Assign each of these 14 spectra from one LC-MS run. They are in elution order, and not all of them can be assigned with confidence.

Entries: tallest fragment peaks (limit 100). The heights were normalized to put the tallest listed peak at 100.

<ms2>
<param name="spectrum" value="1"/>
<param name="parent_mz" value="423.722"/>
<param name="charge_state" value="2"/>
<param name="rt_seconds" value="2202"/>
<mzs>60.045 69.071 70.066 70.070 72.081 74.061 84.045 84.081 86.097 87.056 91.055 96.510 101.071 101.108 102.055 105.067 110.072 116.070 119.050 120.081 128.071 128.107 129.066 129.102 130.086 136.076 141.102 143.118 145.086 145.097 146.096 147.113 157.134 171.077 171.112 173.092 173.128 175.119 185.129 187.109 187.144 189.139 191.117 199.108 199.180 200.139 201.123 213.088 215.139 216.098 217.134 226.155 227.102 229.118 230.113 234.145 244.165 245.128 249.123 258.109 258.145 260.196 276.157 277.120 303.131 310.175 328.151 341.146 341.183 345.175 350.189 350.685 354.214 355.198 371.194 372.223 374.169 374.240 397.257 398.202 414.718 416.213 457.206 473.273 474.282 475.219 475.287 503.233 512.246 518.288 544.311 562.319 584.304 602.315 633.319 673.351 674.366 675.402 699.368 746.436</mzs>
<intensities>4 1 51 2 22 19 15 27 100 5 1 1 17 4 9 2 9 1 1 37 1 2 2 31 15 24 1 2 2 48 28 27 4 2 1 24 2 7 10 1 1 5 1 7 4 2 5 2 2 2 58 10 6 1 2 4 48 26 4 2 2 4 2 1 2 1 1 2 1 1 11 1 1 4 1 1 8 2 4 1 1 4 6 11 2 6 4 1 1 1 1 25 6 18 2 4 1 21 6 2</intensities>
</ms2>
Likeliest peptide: [+26.0157]-FAETQPK (confidence 0.85); none of these (confidence 0.15)
Protein match: Elongation factor 1-gamma (EEF1G, P26641)
Order not fixed by the main ion series: none
Peaks accounted for: 70.066 = P immonium, 74.061 = T immonium, 84.045 = E-18 immonium, 84.081 = K-17 immonium, 101.071 = Q immonium, 101.108 = K immonium, 102.055 = E immonium, 120.081 = F immonium, 129.102 = y1-18, 130.086 = y1-17, 146.096 = a1, 147.113 = y1, 217.134 = a2, 226.155 = y2-18, 244.165 = y2, 245.128 = b2, 354.214 = y3-18, 355.198 = y3-17, 372.223 = y3, 374.169 = b3, 414.718 = p-18(2+), 457.206 = b4-18, 473.273 = y4, 475.219 = b4, 584.304 = y5-18, 602.315 = y5, 673.351 = y6

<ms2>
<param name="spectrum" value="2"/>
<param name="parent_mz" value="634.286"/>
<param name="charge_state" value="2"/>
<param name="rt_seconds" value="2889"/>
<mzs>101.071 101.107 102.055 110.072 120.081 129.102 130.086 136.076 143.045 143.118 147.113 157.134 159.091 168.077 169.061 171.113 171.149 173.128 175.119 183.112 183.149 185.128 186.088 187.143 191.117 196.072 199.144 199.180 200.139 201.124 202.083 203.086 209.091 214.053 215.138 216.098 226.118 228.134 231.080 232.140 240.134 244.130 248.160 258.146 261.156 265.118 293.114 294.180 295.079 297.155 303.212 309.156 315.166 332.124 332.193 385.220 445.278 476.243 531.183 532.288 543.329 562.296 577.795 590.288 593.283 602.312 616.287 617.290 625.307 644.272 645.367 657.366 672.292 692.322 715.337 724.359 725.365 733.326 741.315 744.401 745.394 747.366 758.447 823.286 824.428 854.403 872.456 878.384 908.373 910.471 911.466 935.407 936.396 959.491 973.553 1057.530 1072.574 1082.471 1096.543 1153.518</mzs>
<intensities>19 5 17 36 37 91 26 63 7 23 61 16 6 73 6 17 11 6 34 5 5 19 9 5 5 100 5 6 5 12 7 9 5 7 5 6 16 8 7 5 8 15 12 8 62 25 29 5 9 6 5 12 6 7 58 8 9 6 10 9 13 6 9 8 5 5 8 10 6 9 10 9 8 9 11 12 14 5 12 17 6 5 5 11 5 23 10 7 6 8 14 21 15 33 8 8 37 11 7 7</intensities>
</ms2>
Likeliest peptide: YEIEHC[+47.9847]LANK (confidence 0.90)
Protein match: Alpha-2-macroglobulin (A2M, Q7SIH1)
Order not fixed by the main ion series: Y1-E2, I3-E4
Peaks accounted for: 101.107 = K immonium, 102.055 = E immonium, 110.072 = H immonium, 129.102 = y1-18, 130.086 = y1-17, 136.076 = Y immonium, 147.113 = y1, 244.130 = y2-17, 261.156 = y2, 265.118 = a2, 293.114 = b2, 315.166 = y3-17, 332.193 = y3, 445.278 = y4, 672.292 = b5, 733.326 = y6, 823.286 = b6

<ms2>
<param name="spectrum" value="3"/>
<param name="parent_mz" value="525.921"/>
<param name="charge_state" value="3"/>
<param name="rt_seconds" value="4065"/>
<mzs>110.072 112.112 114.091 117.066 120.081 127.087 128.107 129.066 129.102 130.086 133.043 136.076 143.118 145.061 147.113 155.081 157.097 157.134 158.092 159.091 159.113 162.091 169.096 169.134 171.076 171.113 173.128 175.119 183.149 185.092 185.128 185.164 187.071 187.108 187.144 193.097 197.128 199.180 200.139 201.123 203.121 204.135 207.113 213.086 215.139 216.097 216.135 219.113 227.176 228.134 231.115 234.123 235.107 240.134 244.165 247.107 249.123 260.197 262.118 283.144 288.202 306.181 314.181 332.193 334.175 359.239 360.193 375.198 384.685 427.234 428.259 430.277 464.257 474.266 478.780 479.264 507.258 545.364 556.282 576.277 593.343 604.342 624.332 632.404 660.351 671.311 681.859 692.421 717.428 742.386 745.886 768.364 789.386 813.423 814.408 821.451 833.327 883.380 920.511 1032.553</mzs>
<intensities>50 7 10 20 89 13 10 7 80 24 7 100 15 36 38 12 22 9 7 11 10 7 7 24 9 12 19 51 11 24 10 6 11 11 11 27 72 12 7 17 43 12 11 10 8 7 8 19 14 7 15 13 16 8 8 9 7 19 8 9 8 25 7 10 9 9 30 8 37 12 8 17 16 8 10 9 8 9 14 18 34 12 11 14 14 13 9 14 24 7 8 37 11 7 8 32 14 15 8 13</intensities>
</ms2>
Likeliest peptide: [+26.0157]-LGYFSVDPDSHQGK (confidence 0.90)
Protein match: Glutamine--tRNA ligase (QARS1, P47897)
Order not fixed by the main ion series: L1-G2, S5-V6, S10-H11
Peaks accounted for: 110.072 = H immonium, 112.112 = a1, 120.081 = F immonium, 129.102 = y1-18, 130.086 = y1-17, 136.076 = Y immonium, 147.113 = y1, 169.134 = a2, 187.108 = y2-17, 197.128 = b2, 204.135 = y2, 314.181 = y3-18, 332.193 = y3, 334.175 = FSV internal, 360.193 = b3, 384.685 = y7(2+), 479.264 = a4, 507.258 = b4, 556.282 = y5, 576.277 = b5-18, 671.311 = y6, 768.364 = y7, 883.380 = y8

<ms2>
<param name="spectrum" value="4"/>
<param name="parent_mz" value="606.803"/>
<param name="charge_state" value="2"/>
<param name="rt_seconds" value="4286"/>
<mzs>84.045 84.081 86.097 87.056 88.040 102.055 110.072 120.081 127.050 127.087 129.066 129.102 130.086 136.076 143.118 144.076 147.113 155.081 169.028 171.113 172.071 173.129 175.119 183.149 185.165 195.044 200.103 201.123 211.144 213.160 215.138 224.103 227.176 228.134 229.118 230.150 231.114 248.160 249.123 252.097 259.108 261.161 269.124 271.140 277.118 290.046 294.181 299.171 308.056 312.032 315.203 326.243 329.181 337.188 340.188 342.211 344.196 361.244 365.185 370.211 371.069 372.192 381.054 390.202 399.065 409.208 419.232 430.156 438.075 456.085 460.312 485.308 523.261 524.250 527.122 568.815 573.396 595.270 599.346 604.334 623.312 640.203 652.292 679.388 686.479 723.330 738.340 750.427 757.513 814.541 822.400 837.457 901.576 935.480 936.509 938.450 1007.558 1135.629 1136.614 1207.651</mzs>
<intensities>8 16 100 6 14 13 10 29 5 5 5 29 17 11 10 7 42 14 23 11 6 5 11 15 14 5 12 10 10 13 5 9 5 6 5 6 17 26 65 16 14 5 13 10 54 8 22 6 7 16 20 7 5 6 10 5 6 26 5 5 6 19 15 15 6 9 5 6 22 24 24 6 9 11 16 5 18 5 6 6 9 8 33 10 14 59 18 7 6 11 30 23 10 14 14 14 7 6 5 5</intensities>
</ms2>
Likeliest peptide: C[+47.9847]C[+57.0215]SGAIIVLTK (confidence 0.90)
Protein match: Pyruvate kinase PKM (PKM, P14618)
Order not fixed by the main ion series: C1-C2
Peaks accounted for: 84.081 = K-17 immonium, 86.097 = L/I immonium, 129.102 = y1-18, 130.086 = y1-17, 147.113 = y1, 230.150 = y2-18, 248.160 = y2, 312.032 = b2, 326.243 = IIV internal, 329.181 = SGAI internal, 361.244 = y3, 371.069 = a3, 381.054 = b3-18, 399.065 = b3, 438.075 = b4-18, 456.085 = b4, 460.312 = y4, 527.122 = b5, 573.396 = y5, 640.203 = b6, 686.479 = y6, 757.513 = y7, 814.541 = y8, 901.576 = y9

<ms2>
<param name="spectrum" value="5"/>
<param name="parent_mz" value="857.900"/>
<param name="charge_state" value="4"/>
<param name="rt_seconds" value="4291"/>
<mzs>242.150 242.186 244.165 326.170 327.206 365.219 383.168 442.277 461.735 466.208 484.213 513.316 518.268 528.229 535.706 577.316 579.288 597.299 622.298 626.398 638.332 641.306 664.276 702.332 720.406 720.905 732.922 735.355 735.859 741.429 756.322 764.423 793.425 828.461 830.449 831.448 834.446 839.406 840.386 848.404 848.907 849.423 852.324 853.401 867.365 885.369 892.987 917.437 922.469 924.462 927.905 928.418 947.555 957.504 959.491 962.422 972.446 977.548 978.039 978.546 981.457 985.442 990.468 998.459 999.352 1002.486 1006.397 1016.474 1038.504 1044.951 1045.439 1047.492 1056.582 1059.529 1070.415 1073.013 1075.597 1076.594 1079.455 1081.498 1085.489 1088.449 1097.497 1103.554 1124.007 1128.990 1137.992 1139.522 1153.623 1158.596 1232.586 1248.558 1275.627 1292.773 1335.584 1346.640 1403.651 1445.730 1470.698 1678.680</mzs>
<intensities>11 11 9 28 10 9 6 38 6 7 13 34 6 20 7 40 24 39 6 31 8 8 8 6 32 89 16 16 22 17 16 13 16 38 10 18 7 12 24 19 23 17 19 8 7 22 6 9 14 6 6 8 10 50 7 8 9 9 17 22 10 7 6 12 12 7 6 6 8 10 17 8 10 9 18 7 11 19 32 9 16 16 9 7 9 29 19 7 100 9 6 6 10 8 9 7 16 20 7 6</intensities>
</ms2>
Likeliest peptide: EPLYHVIATDKDEGPNAEISYSIEDGNEHGK picked at isotope +1 (confidence 0.55); EPLYHVIATDKDEGPN[+0.9840]AEISYSIEDGNEHGK (confidence 0.30)
Either deamidation, or the instrument picked a heavier isotope.
Protein match: Protocadherin Fat 1 (FAT1, Q14517)
Peaks accounted for, taking the likeliest candidate: 622.298 = b5-18, 641.306 = y6, 756.322 = y7, 834.446 = b7-18, 848.404 = b23(3+), 853.401 = p-17(4+), 867.365 = y8-18, 885.369 = y8, 917.437 = b17-17(2+), 981.457 = b18-18(2+), 990.468 = b18(2+), 998.459 = y9, 1038.504 = b19-17(2+), 1085.489 = y10, 1248.558 = y11, 1335.584 = y12, 1470.698 = b27-18(2+)

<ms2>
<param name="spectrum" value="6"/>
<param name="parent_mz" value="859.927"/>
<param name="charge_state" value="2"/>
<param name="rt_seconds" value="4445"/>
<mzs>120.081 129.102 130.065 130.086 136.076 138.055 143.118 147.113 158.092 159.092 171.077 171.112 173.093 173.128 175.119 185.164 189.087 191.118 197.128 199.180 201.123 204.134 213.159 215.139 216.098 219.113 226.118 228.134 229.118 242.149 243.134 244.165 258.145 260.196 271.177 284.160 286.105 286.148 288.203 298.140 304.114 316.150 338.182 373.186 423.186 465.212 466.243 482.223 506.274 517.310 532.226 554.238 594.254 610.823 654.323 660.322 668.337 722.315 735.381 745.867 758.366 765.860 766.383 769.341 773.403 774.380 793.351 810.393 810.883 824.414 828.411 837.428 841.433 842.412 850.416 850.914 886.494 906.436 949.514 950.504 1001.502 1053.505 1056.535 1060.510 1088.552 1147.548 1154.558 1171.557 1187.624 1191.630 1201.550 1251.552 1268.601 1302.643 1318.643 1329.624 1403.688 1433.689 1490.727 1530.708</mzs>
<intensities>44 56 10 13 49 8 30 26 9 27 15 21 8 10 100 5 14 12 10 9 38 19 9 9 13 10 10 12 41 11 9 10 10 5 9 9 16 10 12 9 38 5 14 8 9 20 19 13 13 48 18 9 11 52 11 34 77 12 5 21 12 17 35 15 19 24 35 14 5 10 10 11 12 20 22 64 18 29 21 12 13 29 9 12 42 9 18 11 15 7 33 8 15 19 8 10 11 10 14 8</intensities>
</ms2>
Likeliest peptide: VESTDVSDLLH[+57.0215]QYR (confidence 0.90)
Protein match: Proteasome subunit beta type-8 (PSMB8, P28062)
Order not fixed by the main ion series: S7-D8
Peaks accounted for: 136.076 = Y immonium, 158.092 = y1-17, 175.119 = y1, 201.123 = a2, 229.118 = b2, 286.105 = STD-18 internal, 298.140 = b3-18, 304.114 = STD internal, 316.150 = b3, 338.182 = y2, 466.243 = y3, 532.226 = b5, 660.322 = y4, 745.867 = y12(2+), 773.403 = y5, 810.393 = y13(2+), 850.914 = p-18(2+), 886.494 = y6, 1088.552 = y8, 1187.624 = y9, 1302.643 = y10, 1403.688 = y11, 1490.727 = y12

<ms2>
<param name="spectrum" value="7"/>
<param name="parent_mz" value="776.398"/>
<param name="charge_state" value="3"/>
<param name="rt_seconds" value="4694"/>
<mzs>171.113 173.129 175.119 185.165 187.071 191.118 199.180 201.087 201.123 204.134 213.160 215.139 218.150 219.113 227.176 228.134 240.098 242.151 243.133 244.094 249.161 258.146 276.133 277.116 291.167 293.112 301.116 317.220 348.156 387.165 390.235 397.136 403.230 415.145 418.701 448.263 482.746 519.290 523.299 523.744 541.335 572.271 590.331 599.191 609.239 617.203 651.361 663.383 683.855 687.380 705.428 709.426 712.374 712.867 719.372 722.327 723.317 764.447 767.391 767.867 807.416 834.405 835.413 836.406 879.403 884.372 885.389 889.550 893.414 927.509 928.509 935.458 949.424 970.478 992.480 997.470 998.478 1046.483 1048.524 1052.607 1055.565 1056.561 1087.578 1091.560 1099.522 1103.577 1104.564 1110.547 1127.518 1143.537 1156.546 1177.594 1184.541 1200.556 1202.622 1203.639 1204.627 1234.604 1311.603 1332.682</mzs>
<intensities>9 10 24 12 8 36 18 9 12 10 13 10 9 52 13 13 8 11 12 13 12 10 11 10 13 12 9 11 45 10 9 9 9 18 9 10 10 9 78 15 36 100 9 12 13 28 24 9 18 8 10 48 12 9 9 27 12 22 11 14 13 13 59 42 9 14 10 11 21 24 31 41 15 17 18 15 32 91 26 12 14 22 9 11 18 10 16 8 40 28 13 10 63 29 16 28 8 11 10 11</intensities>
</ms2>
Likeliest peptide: no confident match

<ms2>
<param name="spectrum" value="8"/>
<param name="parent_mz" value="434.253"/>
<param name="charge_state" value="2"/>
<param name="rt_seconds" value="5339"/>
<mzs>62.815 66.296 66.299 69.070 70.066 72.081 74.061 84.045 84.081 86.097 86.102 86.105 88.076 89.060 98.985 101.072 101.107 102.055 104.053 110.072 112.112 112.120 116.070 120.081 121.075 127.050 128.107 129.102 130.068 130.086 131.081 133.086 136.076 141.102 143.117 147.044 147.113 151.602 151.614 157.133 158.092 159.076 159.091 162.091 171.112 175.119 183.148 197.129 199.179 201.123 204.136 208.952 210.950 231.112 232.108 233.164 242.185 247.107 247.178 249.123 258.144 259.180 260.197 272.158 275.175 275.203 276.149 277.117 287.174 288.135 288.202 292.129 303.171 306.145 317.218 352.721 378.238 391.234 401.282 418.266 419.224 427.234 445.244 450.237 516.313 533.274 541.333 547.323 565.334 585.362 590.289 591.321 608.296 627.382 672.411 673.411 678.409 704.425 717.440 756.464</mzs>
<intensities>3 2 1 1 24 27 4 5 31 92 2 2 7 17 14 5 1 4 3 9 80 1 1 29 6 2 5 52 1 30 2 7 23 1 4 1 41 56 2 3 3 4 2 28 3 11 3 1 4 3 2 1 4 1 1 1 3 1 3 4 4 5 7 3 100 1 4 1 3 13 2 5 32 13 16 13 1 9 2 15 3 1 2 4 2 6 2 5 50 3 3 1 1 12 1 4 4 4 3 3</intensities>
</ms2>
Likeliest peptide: no peptide assigned

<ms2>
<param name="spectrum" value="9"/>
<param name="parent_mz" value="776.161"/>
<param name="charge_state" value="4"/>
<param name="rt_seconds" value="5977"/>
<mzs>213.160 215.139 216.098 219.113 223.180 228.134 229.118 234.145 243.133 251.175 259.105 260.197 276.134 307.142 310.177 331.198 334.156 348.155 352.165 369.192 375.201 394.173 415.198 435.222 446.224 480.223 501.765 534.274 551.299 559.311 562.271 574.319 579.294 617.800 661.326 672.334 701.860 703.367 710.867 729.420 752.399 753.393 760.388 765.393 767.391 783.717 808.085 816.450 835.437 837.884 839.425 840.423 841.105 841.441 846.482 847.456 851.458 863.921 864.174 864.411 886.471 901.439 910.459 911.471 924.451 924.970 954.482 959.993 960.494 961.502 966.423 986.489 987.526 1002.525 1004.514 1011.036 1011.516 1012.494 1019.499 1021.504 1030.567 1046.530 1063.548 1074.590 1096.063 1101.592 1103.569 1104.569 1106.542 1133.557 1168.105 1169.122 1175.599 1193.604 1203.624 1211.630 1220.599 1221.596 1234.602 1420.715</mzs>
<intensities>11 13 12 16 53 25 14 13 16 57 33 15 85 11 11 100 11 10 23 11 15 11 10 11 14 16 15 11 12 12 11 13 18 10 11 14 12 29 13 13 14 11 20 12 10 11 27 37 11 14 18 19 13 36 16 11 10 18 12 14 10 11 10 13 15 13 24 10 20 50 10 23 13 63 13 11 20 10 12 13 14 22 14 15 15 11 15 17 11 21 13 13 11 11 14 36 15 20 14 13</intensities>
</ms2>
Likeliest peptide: unknown

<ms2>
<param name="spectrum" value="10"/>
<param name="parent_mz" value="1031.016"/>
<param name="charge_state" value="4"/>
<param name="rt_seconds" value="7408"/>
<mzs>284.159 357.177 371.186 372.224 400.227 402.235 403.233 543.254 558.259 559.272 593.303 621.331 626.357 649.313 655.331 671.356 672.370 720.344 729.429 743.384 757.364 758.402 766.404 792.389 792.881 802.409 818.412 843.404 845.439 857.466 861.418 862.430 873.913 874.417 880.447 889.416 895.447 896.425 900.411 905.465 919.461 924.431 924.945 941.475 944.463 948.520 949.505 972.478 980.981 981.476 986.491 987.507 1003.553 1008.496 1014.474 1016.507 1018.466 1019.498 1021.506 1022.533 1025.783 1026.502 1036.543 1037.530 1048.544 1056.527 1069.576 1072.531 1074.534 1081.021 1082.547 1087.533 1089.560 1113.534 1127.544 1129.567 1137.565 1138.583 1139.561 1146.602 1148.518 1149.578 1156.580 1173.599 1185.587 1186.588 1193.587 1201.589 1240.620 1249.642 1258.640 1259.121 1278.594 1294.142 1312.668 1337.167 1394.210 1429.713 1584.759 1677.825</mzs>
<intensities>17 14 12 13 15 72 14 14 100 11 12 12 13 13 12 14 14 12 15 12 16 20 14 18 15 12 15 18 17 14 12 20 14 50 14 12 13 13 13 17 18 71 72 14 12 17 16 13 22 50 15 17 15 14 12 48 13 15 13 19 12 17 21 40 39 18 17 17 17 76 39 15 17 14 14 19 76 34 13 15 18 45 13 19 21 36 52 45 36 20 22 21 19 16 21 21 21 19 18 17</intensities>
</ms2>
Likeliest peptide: TSISEETIDNGWLSALQLEAITYAAQQHETFLPNGDR picked at isotope +2 (confidence 0.50); TSISEETIDN[+0.9840]GWLSALQLEAITYAAQQHETFLPNGDR picked at isotope +1 (confidence 0.35)
Either deamidation, or the instrument picked a heavier isotope.
Protein match: Protein strawberry notch homolog 1 (SBNO1, A3KN83)
Peaks accounted for, taking the likeliest candidate: 284.159 = b3-18, 371.186 = b4-18, 558.259 = y5, 671.356 = y6, 792.389 = y14(2+), 818.412 = y7, 843.404 = b8-18, 861.418 = b8, 873.913 = y15(2+), 874.417 = y15(2+) isotope, 919.461 = y8, 924.431 = y16(2+), 972.478 = y17-17(2+), 980.981 = y17(2+), 981.476 = y17(2+) isotope, 1016.507 = y18(2+), 1081.021 = y19(2+), 1137.565 = y20(2+), 1185.587 = y10, 1186.588 = y10 isotope, 1201.589 = y21(2+), 1249.642 = y22-17(2+), 1337.167 = y24(2+), 1677.825 = y30-17(2+)

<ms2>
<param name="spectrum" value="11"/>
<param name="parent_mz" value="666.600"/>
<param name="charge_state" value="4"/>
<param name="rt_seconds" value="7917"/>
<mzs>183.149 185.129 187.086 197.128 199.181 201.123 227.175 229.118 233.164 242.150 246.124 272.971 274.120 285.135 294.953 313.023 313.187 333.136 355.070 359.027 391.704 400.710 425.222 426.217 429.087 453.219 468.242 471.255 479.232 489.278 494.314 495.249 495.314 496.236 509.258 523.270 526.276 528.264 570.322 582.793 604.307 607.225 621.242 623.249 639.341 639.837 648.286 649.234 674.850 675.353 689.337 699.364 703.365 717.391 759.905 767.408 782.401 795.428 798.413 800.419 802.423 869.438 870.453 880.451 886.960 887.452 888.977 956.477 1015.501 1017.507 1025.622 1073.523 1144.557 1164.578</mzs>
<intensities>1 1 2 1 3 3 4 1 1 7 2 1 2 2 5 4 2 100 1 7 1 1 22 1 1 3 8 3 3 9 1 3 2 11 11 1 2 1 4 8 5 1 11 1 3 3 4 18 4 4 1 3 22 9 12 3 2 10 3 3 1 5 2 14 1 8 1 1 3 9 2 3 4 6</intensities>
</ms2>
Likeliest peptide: KIDNVETSWALGAIFHYIDSLNR picked at isotope +1 (confidence 0.99)
Protein match: Ectonucleoside triphosphate diphosphohydrolase 6 (ENTPD6, O75354)
Order not fixed by the main ion series: K1-N4, S20-R23
Peaks accounted for: 242.150 = ALG internal, 313.187 = ALGA internal, 391.704 = b7-18(2+), 400.710 = b7(2+), 471.255 = b4, 489.278 = y4, 509.258 = y8(2+), 528.264 = b9-18(2+), 570.322 = b5, 582.793 = y9(2+), 604.307 = y5, 639.341 = y10(2+), 639.837 = y10(2+) isotope, 674.850 = y11(2+), 675.353 = y11(2+) isotope, 699.364 = b6, 703.365 = y12(2+), 717.391 = y6, 759.905 = y13(2+), 782.401 = b7-18, 795.428 = y14(2+), 800.419 = b7, 869.438 = b8-18, 880.451 = y7, 887.452 = b8, 1017.507 = y8, 1073.523 = b9, 1144.557 = b10, 1164.578 = y9

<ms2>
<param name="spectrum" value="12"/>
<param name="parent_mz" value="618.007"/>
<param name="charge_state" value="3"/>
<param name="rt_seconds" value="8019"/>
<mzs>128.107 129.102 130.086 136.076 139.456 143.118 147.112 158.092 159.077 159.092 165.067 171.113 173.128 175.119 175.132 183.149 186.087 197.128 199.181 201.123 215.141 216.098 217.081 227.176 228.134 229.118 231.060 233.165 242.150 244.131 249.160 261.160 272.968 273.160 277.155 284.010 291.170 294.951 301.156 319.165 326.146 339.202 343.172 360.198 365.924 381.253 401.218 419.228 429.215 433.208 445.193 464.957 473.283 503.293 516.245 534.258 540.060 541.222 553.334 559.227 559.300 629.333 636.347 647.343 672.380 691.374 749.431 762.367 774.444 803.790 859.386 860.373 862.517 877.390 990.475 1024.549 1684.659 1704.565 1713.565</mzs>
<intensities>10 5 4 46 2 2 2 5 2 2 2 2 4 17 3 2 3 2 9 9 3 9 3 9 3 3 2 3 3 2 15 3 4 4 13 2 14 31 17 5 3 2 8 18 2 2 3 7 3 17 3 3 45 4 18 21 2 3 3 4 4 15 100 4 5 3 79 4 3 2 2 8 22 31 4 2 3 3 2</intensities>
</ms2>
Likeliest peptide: [+42.0106]-LYNTLDDLLLYINAR (confidence 0.85); none of these (confidence 0.15)
Protein match: Olfactomedin-4 (OLFM4, Q6UX06)
Order not fixed by the main ion series: L1-Y2, N13-A14
Peaks accounted for: 128.107 = a1, 136.076 = Y immonium, 158.092 = y1-17, 175.119 = y1, 186.087 = NA internal, 197.128 = TL-18 internal, 199.181 = LL-28 internal, 201.123 = LD-28 internal, 215.141 = TL internal, 216.098 = NT internal, 227.176 = LL internal, 228.134 = IN internal, 229.118 = LD internal, 231.060 = DD internal, 249.160 = LY-28 internal, 277.155 = LY internal, 291.170 = a2, 301.156 = b2-18, 319.165 = b2, 343.172 = y3-17, 360.198 = y3, 433.208 = b3, 445.193 = TLDD internal, 473.283 = y4, 516.245 = b4-18, 534.258 = b4, 629.333 = b5-18, 636.347 = y5, 647.343 = b5, 749.431 = y6, 762.367 = b6, 859.386 = b7-18, 860.373 = b7-17, 862.517 = y7, 877.390 = b7, 990.475 = b8

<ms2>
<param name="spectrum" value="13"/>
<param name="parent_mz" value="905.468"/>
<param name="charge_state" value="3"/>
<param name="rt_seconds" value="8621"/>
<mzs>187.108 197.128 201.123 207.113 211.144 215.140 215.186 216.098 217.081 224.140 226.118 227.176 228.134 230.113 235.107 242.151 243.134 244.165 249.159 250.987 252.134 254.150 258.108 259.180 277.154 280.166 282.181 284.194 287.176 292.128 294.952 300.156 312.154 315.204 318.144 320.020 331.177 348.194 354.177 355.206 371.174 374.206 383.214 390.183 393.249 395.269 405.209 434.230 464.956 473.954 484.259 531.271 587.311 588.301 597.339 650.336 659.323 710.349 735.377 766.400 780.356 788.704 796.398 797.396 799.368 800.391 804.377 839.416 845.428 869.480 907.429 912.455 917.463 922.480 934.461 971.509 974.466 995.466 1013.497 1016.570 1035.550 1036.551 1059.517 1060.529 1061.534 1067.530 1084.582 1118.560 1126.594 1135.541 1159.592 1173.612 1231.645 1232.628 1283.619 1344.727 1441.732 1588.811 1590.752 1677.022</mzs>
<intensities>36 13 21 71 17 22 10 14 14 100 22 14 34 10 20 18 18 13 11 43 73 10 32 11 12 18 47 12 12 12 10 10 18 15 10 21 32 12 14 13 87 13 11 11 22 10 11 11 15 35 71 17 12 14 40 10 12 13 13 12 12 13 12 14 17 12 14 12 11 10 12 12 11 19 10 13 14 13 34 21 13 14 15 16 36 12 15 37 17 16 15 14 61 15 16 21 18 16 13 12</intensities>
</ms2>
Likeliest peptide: [+26.0157]-ALC[+57.0215]LLLGPDFFTDVITIETADHAR (confidence 0.90)
Protein match: Major vault protein (MVP, Q14764)
Order not fixed by the main ion series: A1-L2, L6-G7, P8-F10, T12-V14, E18-D21, H22-R24
Peaks accounted for: 211.144 = b2, 371.174 = b3, 383.214 = y3, 484.259 = b4, 597.339 = b5, 799.368 = y7, 912.455 = y8, 974.466 = y17(2+), 1013.497 = y9, 1059.517 = y19(2+), 1126.594 = b10, 1441.732 = y13, 1588.811 = b14

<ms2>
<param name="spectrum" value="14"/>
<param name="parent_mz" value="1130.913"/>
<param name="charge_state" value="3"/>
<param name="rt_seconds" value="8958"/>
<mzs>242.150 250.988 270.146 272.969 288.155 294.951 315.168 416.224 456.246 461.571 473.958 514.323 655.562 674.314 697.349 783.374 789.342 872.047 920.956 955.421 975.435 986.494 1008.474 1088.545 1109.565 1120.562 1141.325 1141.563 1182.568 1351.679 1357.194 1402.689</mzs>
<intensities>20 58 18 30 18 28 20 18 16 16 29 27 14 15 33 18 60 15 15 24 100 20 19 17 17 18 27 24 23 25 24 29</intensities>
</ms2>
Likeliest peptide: SSLLLVM[+15.9949]PILQILSSTALEDC[+57.0215]ISVDEEGPSR picked at isotope +2 (confidence 0.45); SSLLLVM[+15.9949]PILQ[+0.9840]ILSSTALEDC[+57.0215]ISVDEEGPSR picked at isotope +1 (confidence 0.15); none of these (confidence 0.40)
Either deamidation, or the instrument picked a heavier isotope.
Peaks accounted for, taking the likeliest candidate: 270.146 = b3-18, 288.155 = b3, 416.224 = y4, 514.323 = b5, 674.314 = y6, 789.342 = y7, 975.435 = y9

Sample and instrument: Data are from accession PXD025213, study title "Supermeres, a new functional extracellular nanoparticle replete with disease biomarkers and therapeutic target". This one is from Homo sapiens. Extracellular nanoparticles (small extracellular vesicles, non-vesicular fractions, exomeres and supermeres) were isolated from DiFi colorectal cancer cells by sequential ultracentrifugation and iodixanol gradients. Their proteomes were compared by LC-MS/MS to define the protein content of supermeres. Protein cleavage by trypsin. How were the spectra acquired? On Q Exactive Plus, using HCD.